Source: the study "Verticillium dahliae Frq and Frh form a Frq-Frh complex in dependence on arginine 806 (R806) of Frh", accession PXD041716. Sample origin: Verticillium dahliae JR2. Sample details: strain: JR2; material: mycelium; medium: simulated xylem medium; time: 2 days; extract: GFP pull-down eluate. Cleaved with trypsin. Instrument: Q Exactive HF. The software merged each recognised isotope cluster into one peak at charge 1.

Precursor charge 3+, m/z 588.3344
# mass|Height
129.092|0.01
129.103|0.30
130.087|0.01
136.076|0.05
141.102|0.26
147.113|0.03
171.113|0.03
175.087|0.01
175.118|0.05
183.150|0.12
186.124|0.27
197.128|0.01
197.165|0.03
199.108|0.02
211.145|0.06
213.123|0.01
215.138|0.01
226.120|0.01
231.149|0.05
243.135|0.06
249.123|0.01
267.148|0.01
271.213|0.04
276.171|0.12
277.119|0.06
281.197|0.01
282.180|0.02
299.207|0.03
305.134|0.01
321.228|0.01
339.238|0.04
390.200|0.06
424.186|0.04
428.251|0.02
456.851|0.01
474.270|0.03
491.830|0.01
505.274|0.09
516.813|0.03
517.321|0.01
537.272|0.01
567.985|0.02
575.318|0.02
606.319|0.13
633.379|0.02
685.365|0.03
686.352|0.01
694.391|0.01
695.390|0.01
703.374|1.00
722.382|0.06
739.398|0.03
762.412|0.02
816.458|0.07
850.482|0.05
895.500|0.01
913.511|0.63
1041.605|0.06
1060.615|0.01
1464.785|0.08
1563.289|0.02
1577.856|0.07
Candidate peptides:
1) (cam)-KIEFFKPLPTSSVGR (prob. 75%)
2) K(cam)IEFFKPLPTSSVGR (prob. 10%)
Protein's organism: Verticillium dahliae
Peak labels, taking the likeliest candidate:
m/z 141.102: b_2-H2O²⁺
m/z 171.113: internal PT-CO
m/z 175.118: y_1
m/z 183.150: internal PL-CO
m/z 186.124: b_1
m/z 199.108: internal PT
m/z 211.145: internal PL
m/z 215.138: internal IE-CO
m/z 243.135: internal IE
m/z 249.123: internal EF-CO
m/z 271.213: a_2
m/z 276.171: internal FK
m/z 277.119: internal EF
m/z 281.197: b_2-H2O
m/z 282.180: b_2-NH3
m/z 299.207: b_2
m/z 339.238: internal KPL
m/z 390.200: internal IEF
m/z 424.186: internal EFF
m/z 428.251: b_3
m/z 474.270: b_7²⁺
m/z 505.274: y_5
m/z 537.272: internal IEFF
m/z 575.318: b_4
m/z 606.319: y_6
m/z 685.365: y_7-H2O
m/z 686.352: y_7-NH3
m/z 694.391: a_5
m/z 703.374: y_7
m/z 722.382: b_5
m/z 816.458: y_8
m/z 850.482: b_6
m/z 895.500: y_9-H2O
m/z 913.511: y_9
m/z 1041.605: y_10
m/z 1060.615: b_8
m/z 1464.785: y_13
m/z 1577.856: y_14